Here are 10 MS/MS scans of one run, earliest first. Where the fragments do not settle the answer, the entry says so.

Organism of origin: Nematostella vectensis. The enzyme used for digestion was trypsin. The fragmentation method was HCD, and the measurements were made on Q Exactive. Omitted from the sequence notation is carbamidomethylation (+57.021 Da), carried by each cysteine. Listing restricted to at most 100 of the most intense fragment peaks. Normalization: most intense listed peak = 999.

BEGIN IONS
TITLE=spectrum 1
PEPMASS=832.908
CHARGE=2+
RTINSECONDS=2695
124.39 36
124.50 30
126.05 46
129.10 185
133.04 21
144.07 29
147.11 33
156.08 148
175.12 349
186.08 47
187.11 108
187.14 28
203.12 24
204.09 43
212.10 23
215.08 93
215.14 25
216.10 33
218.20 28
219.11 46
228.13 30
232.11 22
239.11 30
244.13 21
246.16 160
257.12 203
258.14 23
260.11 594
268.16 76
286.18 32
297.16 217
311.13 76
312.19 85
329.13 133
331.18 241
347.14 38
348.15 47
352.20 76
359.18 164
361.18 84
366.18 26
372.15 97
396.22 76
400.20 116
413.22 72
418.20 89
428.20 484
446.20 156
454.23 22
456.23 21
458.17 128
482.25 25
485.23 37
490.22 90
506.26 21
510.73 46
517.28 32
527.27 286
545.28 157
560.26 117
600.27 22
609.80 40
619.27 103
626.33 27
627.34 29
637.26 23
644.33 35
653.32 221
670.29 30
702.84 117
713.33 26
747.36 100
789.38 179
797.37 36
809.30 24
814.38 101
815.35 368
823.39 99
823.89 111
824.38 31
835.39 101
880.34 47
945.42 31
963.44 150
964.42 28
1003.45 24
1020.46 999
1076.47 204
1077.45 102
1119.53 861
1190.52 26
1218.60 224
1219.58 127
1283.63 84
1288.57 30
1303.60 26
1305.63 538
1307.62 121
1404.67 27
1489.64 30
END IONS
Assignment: AGMVSVVGESKEEADR via the M+1 peak
Est. probability: 0.99
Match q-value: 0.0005 | Protein: Aspartate aminotransferase (NEMVEDRAFT_v1g86861, A7RMR5)
Marked peaks: 1020.46 -> y9, 1119.53 -> y10, 260.11 -> b3, 1305.63 -> y12, 428.20 -> b5-18, 175.12 -> y1, 527.27 -> b6-18, 331.18 -> a4, 1218.60 -> y11, 653.32 -> y12^2, 359.18 -> b4, 545.28 -> b6, 446.20 -> b5, 963.44 -> y8, 702.84 -> y13^2, 560.26 -> y10^2, 823.89 -> prec-17^2, 187.11 -> internal-VS, 619.27 -> y5, 747.36 -> y6, 823.39 -> prec-18^2, 490.22 -> y4, 361.18 -> y3, 268.16 -> internal-VSV-18, 510.73 -> y9^2, 609.80 -> y11^2, 644.33 -> b7, 517.28 -> a6, 286.18 -> internal-VSV, 945.42 -> y8-18, 627.34 -> b7-18 M+1, 1404.67 -> y13, 626.33 -> b7-18, 1303.60 -> b13, 1003.45 -> y9-17, 258.14 -> internal-KE, 232.11 -> a3

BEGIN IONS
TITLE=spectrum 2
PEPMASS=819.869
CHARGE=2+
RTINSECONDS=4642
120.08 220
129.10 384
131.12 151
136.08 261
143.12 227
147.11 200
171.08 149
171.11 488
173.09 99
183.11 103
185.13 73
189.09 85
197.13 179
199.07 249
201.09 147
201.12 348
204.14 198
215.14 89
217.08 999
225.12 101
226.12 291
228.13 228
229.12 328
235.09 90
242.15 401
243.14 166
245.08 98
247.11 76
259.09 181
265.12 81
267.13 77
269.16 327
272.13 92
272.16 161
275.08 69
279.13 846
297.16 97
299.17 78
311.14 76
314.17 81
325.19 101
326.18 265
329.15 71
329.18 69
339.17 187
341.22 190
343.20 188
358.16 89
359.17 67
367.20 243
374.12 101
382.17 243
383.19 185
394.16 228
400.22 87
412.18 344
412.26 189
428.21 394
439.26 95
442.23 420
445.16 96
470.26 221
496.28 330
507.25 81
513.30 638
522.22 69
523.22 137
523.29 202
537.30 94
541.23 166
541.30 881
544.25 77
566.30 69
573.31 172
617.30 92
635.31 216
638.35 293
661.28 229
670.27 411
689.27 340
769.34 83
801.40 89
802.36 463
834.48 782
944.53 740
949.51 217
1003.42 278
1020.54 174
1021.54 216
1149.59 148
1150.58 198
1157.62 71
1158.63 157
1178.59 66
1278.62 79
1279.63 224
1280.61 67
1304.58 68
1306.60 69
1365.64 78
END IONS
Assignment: LQTYEPQADEEVES via the M+1 peak
Est. probability: 0.70
Marked peaks: 217.08 -> y2-18, 242.15 -> b2, 689.27 -> y6-18, 1003.42 -> y9, 136.08 -> Imm-Y, 635.31 -> b5, 343.20 -> b3, 225.12 -> b2-17, 325.19 -> b3-18, 617.30 -> b5-18, 235.09 -> y2, 1304.58 -> b11

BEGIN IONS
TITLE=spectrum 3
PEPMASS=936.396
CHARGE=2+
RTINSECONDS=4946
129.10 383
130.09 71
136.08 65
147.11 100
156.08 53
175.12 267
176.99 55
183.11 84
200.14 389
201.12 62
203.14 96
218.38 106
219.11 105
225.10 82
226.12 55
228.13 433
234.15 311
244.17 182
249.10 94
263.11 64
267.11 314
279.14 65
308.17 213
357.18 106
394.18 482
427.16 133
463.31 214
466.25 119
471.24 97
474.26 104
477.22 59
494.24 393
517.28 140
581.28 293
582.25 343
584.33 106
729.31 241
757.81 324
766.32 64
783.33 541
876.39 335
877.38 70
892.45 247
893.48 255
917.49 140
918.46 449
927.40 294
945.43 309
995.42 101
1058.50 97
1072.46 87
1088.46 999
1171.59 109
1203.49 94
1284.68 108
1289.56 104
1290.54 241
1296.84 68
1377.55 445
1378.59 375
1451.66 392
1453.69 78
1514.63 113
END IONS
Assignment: NLEHSSDPDFFGMCSK via the M+1 peak
Est. probability: 0.99
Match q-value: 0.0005 | Protein: LIM zinc-binding domain-containing protein (NEMVEDRAFT_v1g110149, A7S9J0)
Marked peaks: 1088.46 -> y9, 783.33 -> b7, 394.18 -> y3, 1377.55 -> y12, 228.13 -> b2, 494.24 -> b4, 200.14 -> a2, 129.10 -> y1-18, 582.25 -> y5, 876.39 -> y7, 757.81 -> y13^2, 267.11 -> internal-EH, 234.15 -> y2, 927.40 -> prec-17^2, 581.28 -> b5, 729.31 -> y6, 1290.54 -> y11, 427.16 -> internal-HSSD, 466.25 -> a4, 1514.63 -> y13, 357.18 -> b3, 1289.56 -> b11, 995.42 -> b9, 147.11 -> y1, 249.10 -> internal-EH-18, 1203.49 -> y10, 225.10 -> internal-HS, 130.09 -> y1-17, 766.32 -> b7-17, 263.11 -> internal-DF, 477.22 -> b4-17

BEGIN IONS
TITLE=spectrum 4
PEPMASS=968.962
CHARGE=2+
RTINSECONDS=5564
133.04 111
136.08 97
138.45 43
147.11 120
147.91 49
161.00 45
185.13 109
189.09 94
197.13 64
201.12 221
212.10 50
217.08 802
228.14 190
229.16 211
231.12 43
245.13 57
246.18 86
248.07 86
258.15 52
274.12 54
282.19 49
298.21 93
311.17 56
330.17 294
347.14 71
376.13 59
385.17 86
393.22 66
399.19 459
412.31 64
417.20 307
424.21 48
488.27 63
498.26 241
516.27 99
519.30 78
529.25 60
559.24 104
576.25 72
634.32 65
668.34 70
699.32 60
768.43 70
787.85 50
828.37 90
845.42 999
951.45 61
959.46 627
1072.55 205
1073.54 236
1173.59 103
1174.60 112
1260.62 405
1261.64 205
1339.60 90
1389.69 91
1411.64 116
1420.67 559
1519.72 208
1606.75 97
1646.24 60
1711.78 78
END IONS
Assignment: SELSVCSTLNPNDCLVK via the M+1 peak
Est. probability: 0.90
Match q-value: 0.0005 | Protein: Fibronectin type-III domain-containing protein (NEMVEDRAFT_v1g242265, A7S1W3)
Marked peaks: 845.42 -> y7, 217.08 -> b2, 959.46 -> y8, 1420.67 -> y12, 399.19 -> b4-18, 1260.62 -> y11, 417.20 -> b4, 330.17 -> b3, 498.26 -> b5-18, 201.12 -> internal-LS, 229.16 -> y2-17, 1519.72 -> y13, 1072.55 -> y9, 228.14 -> internal-LN, 147.11 -> y1, 1174.60 -> y10 M+1, 133.04 -> Imm-C(cam), 1173.59 -> y10, 516.27 -> b5, 1606.75 -> y14, 189.09 -> a2, 248.07 -> internal-CS, 246.18 -> y2, 519.30 -> y4, 347.14 -> internal-SVC, 634.32 -> y5, 699.32 -> internal-PNDCLV, 274.12 -> internal-CL, 212.10 -> internal-NP

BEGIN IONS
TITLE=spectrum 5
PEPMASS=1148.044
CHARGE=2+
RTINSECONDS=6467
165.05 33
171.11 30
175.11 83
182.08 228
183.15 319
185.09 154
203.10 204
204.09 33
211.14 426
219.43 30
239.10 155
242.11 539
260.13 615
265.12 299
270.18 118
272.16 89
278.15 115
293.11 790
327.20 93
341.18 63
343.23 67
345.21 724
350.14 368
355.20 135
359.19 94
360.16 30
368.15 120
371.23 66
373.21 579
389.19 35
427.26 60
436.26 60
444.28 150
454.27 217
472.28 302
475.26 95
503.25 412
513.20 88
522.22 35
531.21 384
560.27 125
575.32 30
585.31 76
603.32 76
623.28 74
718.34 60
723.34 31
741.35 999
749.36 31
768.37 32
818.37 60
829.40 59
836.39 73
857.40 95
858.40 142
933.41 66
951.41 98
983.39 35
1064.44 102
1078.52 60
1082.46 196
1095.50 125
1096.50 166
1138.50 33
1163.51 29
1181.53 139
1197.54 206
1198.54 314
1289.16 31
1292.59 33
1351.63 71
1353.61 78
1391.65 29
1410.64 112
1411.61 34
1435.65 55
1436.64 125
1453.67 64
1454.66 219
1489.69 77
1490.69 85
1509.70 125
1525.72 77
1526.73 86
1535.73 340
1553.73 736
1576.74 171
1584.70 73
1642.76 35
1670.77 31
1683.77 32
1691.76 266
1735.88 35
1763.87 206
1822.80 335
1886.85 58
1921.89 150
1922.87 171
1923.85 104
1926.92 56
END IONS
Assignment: unassigned

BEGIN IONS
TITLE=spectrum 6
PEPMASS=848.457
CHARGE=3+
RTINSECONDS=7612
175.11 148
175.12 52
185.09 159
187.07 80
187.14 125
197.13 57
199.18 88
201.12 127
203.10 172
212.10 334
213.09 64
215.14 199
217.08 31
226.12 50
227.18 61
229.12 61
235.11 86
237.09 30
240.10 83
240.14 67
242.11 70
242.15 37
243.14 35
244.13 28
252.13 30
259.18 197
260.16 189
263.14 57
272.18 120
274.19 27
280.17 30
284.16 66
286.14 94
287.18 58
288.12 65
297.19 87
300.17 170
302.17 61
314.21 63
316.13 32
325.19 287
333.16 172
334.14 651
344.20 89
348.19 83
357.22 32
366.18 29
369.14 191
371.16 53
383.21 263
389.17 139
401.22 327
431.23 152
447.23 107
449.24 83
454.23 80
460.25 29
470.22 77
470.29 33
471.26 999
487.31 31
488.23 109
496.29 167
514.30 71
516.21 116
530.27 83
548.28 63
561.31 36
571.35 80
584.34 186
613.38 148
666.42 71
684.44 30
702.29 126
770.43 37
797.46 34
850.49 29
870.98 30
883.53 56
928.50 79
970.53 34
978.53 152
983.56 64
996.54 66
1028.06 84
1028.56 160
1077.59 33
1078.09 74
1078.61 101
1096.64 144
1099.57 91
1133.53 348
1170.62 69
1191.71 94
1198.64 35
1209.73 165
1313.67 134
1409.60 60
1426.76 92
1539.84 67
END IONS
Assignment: TTGEVVTDSILLDVEDELPNKVR via the M+1 peak
Est. probability: 0.99
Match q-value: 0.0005 | Protein: Complement component C3 (NvC3-1, B9X080)
Marked peaks: 203.10 -> b2, 1028.56 -> y18^2 M+1, 185.09 -> b2-18, 978.53 -> y17^2, 613.38 -> y5, 175.11 -> a2, 389.17 -> b4, 1313.67 -> y11, 488.23 -> b5, 1426.76 -> y12, 1099.57 -> y9, 1028.06 -> y18^2, 470.22 -> b5-18, 1078.09 -> y19^2 M+1, 242.11 -> b3-18, 1170.62 -> y21^2, 1539.84 -> y13, 371.16 -> b4-18, 175.12 -> y1, 770.43 -> y13^2, 1198.64 -> y10, 970.53 -> y8, 1077.59 -> y19^2, 274.19 -> y2

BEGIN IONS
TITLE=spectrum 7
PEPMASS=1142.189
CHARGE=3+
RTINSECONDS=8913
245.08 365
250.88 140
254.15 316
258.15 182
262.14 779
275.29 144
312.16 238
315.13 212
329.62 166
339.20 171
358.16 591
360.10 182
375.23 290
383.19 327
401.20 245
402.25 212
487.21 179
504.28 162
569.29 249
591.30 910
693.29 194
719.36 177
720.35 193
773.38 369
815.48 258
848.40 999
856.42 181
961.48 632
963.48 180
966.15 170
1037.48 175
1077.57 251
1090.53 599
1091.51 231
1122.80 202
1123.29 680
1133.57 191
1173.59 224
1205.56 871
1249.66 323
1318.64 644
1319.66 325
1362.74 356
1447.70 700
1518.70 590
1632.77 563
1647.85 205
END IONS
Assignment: AISEPAGFGMDIDEDELNAELDELEQSEIDK via the M+2 peak
Est. probability: 0.95
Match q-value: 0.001 | Protein: Charged multivesicular body protein 4b (NEMVEDRAFT_v1g239385, A7RMK0)
Marked peaks: 848.40 -> y7, 591.30 -> y5, 1205.56 -> y10, 262.14 -> y2, 1447.70 -> y12, 1318.64 -> y11, 961.48 -> y8, 1090.53 -> y9, 358.16 -> internal-IDE, 1518.70 -> y13, 1632.77 -> y14, 773.38 -> b8, 245.08 -> internal-DE, 383.19 -> b4-18, 254.15 -> b3-18, 375.23 -> y3, 569.29 -> b6, 401.20 -> b4, 315.13 -> internal-NAE, 360.10 -> internal-DED, 719.36 -> y6, 504.28 -> y4

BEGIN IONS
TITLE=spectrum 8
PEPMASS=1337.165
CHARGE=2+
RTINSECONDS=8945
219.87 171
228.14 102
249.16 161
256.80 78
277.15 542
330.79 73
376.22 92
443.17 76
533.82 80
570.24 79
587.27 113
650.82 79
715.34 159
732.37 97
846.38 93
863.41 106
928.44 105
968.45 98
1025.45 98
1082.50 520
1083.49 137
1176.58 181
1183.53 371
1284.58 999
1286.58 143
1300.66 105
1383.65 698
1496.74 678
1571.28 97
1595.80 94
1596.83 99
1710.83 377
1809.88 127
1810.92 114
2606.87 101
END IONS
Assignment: YLVQNNMVDVLVTTGGGIEEDFMK via the M+1 peak
Est. probability: 0.99
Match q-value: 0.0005 | Protein: deoxyhypusine synthase (NEMVEDRAFT_v1g172583, A7SNR4)
Marked peaks: 1284.58 -> y12, 1383.65 -> y13, 1496.74 -> y14, 277.15 -> b2, 1082.50 -> y10, 1710.83 -> y16, 1183.53 -> y11, 1176.58 -> b10, 249.16 -> a2, 715.34 -> b6-17, 1809.88 -> y17, 863.41 -> b7, 228.14 -> internal-VQ, 968.45 -> y8, 1025.45 -> y9, 732.37 -> b6, 1595.80 -> y15, 846.38 -> b7-17, 376.22 -> b3

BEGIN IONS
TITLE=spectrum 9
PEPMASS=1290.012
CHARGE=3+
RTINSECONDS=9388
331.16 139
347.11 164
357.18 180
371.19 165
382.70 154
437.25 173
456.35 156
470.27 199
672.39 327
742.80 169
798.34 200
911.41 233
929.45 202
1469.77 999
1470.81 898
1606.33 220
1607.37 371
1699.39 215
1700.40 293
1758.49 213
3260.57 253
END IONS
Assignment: VAEGLGECLPNLESIILTNNAMQELKDLEPLESVK via the M+1 peak
Est. probability: 0.60
Marked peaks: 1469.77 -> y26^2, 672.39 -> y6, 911.41 -> b9-18, 1606.33 -> y28^2, 1699.39 -> y30^2, 929.45 -> b9, 798.34 -> b8-18, 470.27 -> b5, 357.18 -> b4, 371.19 -> internal-QEL, 347.11 -> internal-GEC

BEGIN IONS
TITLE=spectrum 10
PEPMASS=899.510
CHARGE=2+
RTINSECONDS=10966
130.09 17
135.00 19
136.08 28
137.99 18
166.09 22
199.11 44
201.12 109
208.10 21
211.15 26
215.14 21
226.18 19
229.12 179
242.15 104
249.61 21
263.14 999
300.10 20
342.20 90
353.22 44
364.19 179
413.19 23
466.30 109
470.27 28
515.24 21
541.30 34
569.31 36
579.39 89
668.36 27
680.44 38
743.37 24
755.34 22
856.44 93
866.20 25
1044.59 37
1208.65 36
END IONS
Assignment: DLLQASDIPLAAIITPF
Est. probability: 0.99
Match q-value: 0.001 | Protein: Protein transport protein Sec24C (NEMVEDRAFT_v1g103120, A7S3D9)
Marked peaks: 263.14 -> y2, 364.19 -> y3, 229.12 -> b2, 466.30 -> internal-PLAAI, 201.12 -> a2, 242.15 -> internal-LQ, 856.44 -> b8, 342.20 -> b3, 579.39 -> internal-PLAAII, 353.22 -> internal-PLAA, 199.11 -> internal-TP, 1208.65 -> b12, 541.30 -> b5, 470.27 -> b4, 211.15 -> internal-IP, 166.09 -> y1, 215.14 -> internal-IT